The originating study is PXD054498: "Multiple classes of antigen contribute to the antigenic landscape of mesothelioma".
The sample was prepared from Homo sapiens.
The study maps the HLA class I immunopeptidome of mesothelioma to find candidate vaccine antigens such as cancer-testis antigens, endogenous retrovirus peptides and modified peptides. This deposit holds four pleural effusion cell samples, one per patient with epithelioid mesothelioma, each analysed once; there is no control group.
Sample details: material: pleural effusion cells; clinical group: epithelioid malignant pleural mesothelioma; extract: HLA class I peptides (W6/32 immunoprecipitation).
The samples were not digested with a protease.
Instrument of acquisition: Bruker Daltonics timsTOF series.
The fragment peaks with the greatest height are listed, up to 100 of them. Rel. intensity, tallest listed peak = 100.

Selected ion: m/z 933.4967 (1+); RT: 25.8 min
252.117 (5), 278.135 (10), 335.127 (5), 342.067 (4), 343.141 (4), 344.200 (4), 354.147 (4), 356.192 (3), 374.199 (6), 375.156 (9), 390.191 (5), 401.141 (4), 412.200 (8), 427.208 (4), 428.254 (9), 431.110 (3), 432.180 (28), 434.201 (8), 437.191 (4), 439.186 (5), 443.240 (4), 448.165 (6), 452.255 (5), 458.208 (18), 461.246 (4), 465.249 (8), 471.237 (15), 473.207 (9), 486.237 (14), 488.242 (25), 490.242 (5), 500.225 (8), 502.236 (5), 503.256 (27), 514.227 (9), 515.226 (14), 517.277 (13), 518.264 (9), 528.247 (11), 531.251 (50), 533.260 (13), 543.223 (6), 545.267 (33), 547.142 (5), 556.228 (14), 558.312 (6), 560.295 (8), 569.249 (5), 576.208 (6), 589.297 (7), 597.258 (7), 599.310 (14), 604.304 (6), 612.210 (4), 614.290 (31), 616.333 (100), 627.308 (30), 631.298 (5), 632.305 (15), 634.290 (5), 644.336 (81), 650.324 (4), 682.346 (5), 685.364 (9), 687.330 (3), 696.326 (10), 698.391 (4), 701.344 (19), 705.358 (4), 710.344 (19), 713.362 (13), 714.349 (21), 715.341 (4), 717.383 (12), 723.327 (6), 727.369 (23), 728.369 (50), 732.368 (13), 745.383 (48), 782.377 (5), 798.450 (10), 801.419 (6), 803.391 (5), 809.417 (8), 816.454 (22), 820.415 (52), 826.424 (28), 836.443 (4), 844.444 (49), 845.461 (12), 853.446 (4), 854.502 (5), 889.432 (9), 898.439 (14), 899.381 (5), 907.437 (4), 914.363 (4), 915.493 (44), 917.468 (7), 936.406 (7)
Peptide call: LPYNGVTVA, probability 99%
Precursor mass error: -7.8 ppm; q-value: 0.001; Species: Homo sapiens; Stretches of unproven order: P2-Y3
Annotation: int YNG (335.127), b3 (374.199), int PYN (375.156), y5-H2O (428.254), int PYNG (432.180), int YNGV (434.201), b4 (488.242), a5 (517.277), b5-NH3 (528.247), int PYNGV (531.251), b5 (545.267), y6 (560.295), a6 (616.333), b6-NH3 (627.308), int PYNGVT (632.305), b6 (644.336), y7-H2O (705.358), a7 (717.383), b7-H2O (727.369), b7-NH3 (728.369), b7 (745.383), y8-NH3 (803.391), a8 (816.454), y8 (820.415), b8-H2O (826.424), b8 (844.444), b8 isotope (845.461), parent-H2O (915.493)